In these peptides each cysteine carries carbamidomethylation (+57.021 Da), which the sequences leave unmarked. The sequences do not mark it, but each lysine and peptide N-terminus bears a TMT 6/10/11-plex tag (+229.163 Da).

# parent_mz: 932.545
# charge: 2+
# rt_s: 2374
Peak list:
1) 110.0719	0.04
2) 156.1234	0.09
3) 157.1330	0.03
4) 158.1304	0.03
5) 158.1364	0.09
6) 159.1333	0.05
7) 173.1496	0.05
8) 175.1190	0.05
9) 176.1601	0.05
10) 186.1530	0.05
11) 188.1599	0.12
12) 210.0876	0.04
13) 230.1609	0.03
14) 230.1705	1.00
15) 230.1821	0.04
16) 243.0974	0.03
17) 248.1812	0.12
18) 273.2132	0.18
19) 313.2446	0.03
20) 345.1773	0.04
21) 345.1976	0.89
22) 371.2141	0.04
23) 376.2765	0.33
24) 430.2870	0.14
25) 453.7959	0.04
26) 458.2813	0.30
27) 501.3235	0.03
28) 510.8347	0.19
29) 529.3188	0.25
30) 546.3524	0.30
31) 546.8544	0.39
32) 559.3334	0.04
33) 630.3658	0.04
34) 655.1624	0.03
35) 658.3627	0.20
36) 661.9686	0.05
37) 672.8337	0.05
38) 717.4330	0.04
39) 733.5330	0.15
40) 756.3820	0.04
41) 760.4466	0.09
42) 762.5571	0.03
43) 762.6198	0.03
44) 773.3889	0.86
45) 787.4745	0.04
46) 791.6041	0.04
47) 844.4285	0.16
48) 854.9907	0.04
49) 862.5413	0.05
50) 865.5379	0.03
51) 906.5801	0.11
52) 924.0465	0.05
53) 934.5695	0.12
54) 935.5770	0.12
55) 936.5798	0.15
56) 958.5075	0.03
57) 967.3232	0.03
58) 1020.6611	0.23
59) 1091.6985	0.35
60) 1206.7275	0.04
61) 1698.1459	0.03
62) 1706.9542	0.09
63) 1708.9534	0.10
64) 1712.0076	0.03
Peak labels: 376.2765 -> y1 +K; 733.5330 -> y2 +K; 1020.6611 -> y4 +PW(kyn); 1091.6985 -> y5 +A; 546.3524 -> y5(2+); 1206.7275 -> y6 +D; 760.4466 -> y9(2+) +LAE; 345.1976 -> b1 +D; 458.2813 -> b2 +L; 529.3188 -> b3 +A; 658.3627 -> b4 +E; 773.3889 -> b5 +D; 844.4285 -> b6 +A; 906.5801 -> y3-NH3; 430.2870 -> a2; 501.3235 -> a3; 630.3658 -> a4; 230.1705 -> intact tag; 546.8544 -> y5(2+) isotope
Rank 1: DLAEDAPW(kyn)KK (0.90)
Modifications: oxidation to kynurenine on W8
Cleavages seen: 8 of 9
Measured neutral mass: 1863.075 Da

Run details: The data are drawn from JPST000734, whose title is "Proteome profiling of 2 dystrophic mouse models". Sample: Mus musculus. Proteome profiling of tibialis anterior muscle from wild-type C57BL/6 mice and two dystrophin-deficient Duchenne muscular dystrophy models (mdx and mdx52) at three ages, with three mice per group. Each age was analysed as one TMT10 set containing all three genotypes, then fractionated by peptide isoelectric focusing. Sample conditions: strain: C57BL/6 background; material: tibialis anterior muscle; health: mixed: healthy and Duchenne muscular dystrophy models; time: 16 weeks of age; multiplexed genotypes: wild type, mdx, mdx52 (3 mice each); fraction: IEF fraction 53. Enzyme: trypsin. Acquisition: HCD on Q Exactive.